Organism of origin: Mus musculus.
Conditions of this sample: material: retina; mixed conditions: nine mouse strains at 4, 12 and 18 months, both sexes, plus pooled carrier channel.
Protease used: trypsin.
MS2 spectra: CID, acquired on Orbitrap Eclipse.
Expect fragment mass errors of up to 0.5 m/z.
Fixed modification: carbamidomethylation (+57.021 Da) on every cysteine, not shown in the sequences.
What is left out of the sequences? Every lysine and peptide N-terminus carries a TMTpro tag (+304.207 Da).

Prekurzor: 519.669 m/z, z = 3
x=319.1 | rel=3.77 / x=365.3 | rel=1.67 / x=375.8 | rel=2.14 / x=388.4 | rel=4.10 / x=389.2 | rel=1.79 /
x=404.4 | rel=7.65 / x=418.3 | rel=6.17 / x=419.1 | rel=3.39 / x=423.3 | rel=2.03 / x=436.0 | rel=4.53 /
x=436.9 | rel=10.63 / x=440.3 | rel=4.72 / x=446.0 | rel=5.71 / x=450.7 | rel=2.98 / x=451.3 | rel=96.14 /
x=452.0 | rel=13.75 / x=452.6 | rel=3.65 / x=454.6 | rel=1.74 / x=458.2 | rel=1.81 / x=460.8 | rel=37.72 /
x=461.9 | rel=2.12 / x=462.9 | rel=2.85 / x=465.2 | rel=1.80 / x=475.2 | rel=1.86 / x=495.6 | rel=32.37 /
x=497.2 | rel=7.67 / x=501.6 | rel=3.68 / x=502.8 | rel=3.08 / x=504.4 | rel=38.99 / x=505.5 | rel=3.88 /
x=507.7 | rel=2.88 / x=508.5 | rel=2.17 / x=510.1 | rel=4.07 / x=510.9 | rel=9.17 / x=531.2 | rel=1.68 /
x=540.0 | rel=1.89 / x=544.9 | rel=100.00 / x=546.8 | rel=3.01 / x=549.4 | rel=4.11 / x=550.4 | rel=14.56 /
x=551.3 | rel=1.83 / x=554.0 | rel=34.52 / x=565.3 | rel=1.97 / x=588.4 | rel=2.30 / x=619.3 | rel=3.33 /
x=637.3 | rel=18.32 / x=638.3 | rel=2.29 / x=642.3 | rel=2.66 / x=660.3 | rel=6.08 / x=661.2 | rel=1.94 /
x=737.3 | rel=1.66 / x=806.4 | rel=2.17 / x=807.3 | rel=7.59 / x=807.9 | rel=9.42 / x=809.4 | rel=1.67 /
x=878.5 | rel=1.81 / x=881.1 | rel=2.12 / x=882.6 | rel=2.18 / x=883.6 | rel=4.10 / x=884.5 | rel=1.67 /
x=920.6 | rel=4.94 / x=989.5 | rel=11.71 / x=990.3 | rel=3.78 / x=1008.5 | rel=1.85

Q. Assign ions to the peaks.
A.
mz,ion
375.8,y4++
404.4,b4++
418.3,b1+
451.3,y1+
452.0,b5-H2O++
460.8,b5++
495.6,b6-H2O++
504.4,b6++
544.9,b7-H2O++
550.4,y2+
551.3,y2+ isotope
554.0,b7++
637.3,y3+
638.3,y3+ isotope
660.3,b3+
661.2,b3+ isotope
920.6,b5+
989.5,b6-H2O+
990.3,b6-H2O+ isotope

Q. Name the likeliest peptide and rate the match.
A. LLEFLSVK
Posterior probability: 0.99